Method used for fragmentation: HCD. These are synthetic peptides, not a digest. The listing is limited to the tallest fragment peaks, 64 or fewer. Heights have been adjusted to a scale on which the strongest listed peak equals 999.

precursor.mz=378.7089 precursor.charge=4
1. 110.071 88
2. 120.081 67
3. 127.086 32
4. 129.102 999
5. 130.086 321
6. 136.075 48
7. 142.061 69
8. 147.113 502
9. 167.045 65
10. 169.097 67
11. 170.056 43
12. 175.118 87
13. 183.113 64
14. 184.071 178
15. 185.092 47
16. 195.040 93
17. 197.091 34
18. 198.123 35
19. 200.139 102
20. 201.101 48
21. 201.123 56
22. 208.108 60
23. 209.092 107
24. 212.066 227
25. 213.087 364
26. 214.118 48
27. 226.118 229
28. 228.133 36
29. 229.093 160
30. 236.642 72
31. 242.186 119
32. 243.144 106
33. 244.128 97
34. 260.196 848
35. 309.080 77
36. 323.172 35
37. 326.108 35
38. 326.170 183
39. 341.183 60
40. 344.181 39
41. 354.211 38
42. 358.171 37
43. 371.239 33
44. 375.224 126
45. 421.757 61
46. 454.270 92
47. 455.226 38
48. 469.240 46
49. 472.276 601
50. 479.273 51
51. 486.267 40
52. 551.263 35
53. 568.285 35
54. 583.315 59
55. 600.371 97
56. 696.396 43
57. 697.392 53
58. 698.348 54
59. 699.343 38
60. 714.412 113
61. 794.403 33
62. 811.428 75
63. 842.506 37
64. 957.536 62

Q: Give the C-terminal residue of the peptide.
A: K, that is, lysine.

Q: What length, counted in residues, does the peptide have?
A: 13 residues in total.

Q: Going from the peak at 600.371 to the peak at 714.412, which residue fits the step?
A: It works out to 114.041, which fits asparagine (N) (residue mass 114.043).

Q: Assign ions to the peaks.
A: [(147.11, "y1"), (260.20, "y2"), (375.22, "y3"), (472.28, "y4"), (236.64, "y4++"), (600.37, "y5"), (714.41, "y6"), (842.51, "y7"), (421.76, "y7++"), (957.54, "y8"), (479.27, "y8++"), (214.12, "b2"), (129.10, "y1-H2O"), (130.09, "y1-NH3"), (242.19, "y2-H2O"), (454.27, "y4-H2O"), (696.40, "y6-H2O"), (697.39, "y6-NH3"), (197.09, "b2-NH3"), (185.09, "int. PD-CO"), (200.14, "int. NL-CO"), (213.09, "int. PD"), (228.13, "int. NL"), (229.09, "int. NN"), (243.14, "int. KN"), (244.13, "int. DK"), (326.17, "int. PDL"), (341.18, "int. KPD"), (358.17, "int. DKN"), (371.24, "int. KNK"), (455.23, "int. NKPD"), (486.27, "int. DKNK")]

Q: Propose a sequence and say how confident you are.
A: VNNNLDKNKPDLK
Chance of being right: 0.99

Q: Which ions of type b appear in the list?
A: b2.

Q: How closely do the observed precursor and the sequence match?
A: Error -2.5 ppm vs. calculated m/z 378.7099.

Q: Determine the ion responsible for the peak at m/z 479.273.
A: For m/z 479.273, the assignment is y8++: the last 8 residues (DKNKPDLK), charge 2+.

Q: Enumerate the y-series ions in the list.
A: y1, y2, y3, y4, y5, y6, y7 and y8.